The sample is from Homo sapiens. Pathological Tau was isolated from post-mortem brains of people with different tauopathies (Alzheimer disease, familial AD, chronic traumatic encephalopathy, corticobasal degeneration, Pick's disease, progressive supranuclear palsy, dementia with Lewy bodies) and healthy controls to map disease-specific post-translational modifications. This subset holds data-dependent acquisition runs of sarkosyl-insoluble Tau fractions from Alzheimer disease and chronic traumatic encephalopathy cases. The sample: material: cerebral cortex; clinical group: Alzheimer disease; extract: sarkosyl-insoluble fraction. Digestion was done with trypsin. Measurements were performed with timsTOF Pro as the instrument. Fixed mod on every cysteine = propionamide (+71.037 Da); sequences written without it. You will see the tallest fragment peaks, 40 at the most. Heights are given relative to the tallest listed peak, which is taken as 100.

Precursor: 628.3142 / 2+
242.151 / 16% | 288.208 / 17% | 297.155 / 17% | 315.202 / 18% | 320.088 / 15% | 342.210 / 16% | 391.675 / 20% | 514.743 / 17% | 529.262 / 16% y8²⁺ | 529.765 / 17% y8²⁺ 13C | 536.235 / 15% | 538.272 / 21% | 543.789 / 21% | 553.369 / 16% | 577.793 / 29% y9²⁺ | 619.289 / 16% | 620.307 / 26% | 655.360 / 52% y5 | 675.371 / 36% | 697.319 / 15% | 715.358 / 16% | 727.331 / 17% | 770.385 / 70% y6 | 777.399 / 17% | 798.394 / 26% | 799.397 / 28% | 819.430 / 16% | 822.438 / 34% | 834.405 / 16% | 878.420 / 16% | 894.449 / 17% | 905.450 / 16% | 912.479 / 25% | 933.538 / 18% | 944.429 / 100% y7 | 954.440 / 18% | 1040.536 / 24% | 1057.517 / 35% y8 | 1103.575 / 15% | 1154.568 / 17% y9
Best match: TPLCDSFVFR
How sure: 0.99
Alternative assignments: none
PTMs: only the fixed ones
Molecular formula: C57H86N14O16S
Calculated mass: 1254.6067 Da
Error: +5.7 ppm
Explained intensity: 35%
From protein: Fatty acid CoA ligase Acsl3 (ACSL3, O95573)
Precursor neutral mass: 1254.614 Da